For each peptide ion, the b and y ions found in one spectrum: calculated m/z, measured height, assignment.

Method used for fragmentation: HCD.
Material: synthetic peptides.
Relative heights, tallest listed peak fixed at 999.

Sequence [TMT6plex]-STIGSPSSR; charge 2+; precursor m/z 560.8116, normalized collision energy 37
175.119 879 y1
262.151 80 y2
317.202 220 b1
418.250 360 b2
446.236 150 y4
531.334 280 b3
533.268 50 y5
588.355 470 b4
590.289 360 y6
675.387 999 b5
703.373 250 y7
804.421 490 y8
859.472 290 b7
946.504 360 b8

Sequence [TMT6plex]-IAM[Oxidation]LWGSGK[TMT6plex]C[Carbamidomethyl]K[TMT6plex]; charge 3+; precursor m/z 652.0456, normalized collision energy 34
343.254 999 b1
376.276 533 y1
414.291 466 b2
447.286 100 y3^2
475.797 300 y4^2
519.312 300 y5^2
536.306 300 y2
547.823 766 y6^2
561.327 200 b3
640.863 733 y7^2
674.411 133 b4
697.405 500 y8^2
770.923 166 y9^2
806.441 500 y10^2
860.490 100 b5
1037.618 133 y5
1094.639 266 y6

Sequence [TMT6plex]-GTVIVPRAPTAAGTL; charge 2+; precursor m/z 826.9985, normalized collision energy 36
132.102 50 y1
233.150 140 y2
287.192 310 b1
290.171 30 y3
388.239 529 b2
432.245 20 y5
476.811 350 b7^2
487.308 699 b3
512.329 70 b8^2
533.293 10 y6
600.392 789 b4
611.379 60 b10^2
630.346 100 y7
646.898 100 b11^2
682.417 130 b12^2
699.460 999 b5
701.383 40 y8
710.927 150 b13^2
761.451 180 b14^2
857.484 20 y9
952.614 20 b7
954.537 340 y10
1023.651 10 b8
1053.605 180 y11
1166.689 210 y12
1221.752 10 b10
1265.758 120 y13
1292.789 10 b11
1363.826 20 b12
1366.805 80 y14
1420.847 10 b13

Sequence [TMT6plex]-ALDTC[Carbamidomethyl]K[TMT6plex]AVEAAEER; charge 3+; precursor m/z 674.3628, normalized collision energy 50
175.119 999 y1
288.143 20 y5^2
301.207 619 b1
304.162 609 y2
414.291 220 b2
433.204 50 y3
504.241 60 y4
529.318 699 b3
574.331 170 b6^2
575.278 260 y5
609.849 150 b7^2
630.366 140 b4
659.384 50 b8^2
704.321 80 y6
723.905 50 b9^2
790.397 90 b5
803.389 80 y7
804.398 40 y12^2
874.427 110 y8

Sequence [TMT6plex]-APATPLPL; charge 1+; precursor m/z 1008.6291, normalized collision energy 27
229.155 210 y2
301.207 300 b1
342.239 10 y3
398.260 30 b2
439.292 140 y4
469.297 150 b3
540.339 40 y5
570.345 999 b4
667.398 10 b5
708.429 509 y7
780.482 819 b6

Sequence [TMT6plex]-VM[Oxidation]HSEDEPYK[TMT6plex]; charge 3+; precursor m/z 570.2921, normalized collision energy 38
270.173 20 y2^2
307.170 290 b3^2
318.700 519 y3^2
329.239 100 b1
350.686 250 b4^2
376.276 709 y1
415.207 130 b5^2
472.721 549 b6^2
476.274 200 b2
537.242 120 b7^2
539.339 589 y2
585.769 20 b8^2
613.333 120 b3
636.392 999 y3
700.365 30 b4
765.434 110 y4
829.408 10 b5
880.461 160 y5
944.435 30 b6
1009.504 90 y6
1073.477 30 b7
1096.536 20 y7

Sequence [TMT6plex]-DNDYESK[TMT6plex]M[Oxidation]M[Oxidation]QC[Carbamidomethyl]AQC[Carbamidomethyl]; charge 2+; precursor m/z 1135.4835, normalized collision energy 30
179.048 50 y1
307.107 100 y2
345.197 460 b1
459.240 90 b2
538.175 70 y4
574.267 999 b3
655.835 90 b7^2
666.233 40 y5
729.353 80 b8^2
737.330 100 b4
802.870 50 b9^2
866.373 370 b5
866.900 160 b10^2
946.915 250 b11^2
953.405 50 b6
1046.463 739 b13^2
1310.663 80 b7
1404.594 80 y9
1696.700 50 y11

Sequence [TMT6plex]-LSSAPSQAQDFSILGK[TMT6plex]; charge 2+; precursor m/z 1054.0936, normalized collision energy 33
343.254 490 b1
376.276 290 y1
430.286 290 b2
433.297 709 y2
517.318 480 b3
546.381 509 y3
588.355 999 b4
659.465 130 y4
685.408 30 b5
746.497 180 y5
760.420 80 y12^2
772.440 70 b6
795.938 30 y13^2
893.566 320 y6
900.499 130 b7
971.536 90 b8
1008.593 100 y7
1099.594 50 b9
1136.651 70 y8
1207.688 80 y9
1214.621 150 b10
1335.747 20 y10
1361.690 30 b11
1422.779 20 y11
1448.722 40 b12
1519.832 160 y12
1561.806 30 b13
1590.869 20 y13
1674.890 20 b14
1764.933 10 y15

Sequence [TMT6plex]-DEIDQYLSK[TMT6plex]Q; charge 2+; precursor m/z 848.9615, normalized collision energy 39
147.076 30 y1
345.197 869 b1
474.240 939 b2
504.334 280 y2
587.324 260 b3
591.366 470 y3
702.351 999 b4
704.450 250 y4
775.927 120 b9^2
830.409 450 b5
867.514 160 y5
993.473 310 b6
995.572 170 y6
1106.557 170 b7
1110.599 110 y7
1193.589 80 b8
1223.683 40 y8
1352.726 40 y9

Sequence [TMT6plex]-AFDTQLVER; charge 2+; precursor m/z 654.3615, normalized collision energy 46
175.119 909 y1
301.207 400 b1
304.162 130 y2
403.230 80 y3
448.276 270 b2
516.314 90 y4
563.303 999 b3
644.373 50 y5
664.350 340 b4
745.420 380 y6
792.409 500 b5
860.447 70 y7
905.493 60 b6
1007.516 30 y8

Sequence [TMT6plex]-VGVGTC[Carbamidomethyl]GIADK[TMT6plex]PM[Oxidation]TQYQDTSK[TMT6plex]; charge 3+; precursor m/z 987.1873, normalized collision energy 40
329.239 759 b1
376.276 659 y1
386.260 799 b2
463.308 460 y2
485.328 529 b3
542.350 260 b4
564.355 999 y3
643.398 190 b5
679.382 340 y4
758.932 160 b11^2
803.428 180 b6
807.441 320 y5
860.450 430 b7
931.499 50 b14^2
970.504 390 y6
973.534 320 b8
1044.571 180 b9
1098.563 210 y7
1159.598 959 b10
1198.603 80 b18^2
1199.611 140 y8
1516.856 80 b11

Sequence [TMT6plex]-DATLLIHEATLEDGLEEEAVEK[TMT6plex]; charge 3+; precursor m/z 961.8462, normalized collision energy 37
345.197 40 b1
376.276 300 y1
416.234 30 b2
497.300 290 b7^2
505.318 260 y2
517.282 80 b3
561.821 450 b8^2
597.340 290 b9^2
604.387 160 y3
630.366 919 b4
647.864 150 b10^2
675.424 180 y4
704.406 50 b11^2
743.450 999 b5
768.927 70 b12^2
804.466 140 y5
826.441 90 b13^2
845.933 30 y13^2
854.951 110 b14^2
856.534 959 b6
911.493 30 b15^2
933.509 130 y6
976.015 40 b16^2
993.593 50 b7
1040.536 10 b17^2
1062.552 130 y7
1105.057 10 b18^2
1122.636 30 b8
1175.636 30 y8
1193.673 10 b9
1232.657 130 y9
1234.652 20 y20^2
1294.720 10 b10
1347.684 70 y10
1476.727 60 y11
1589.811 20 y12
1690.858 20 y13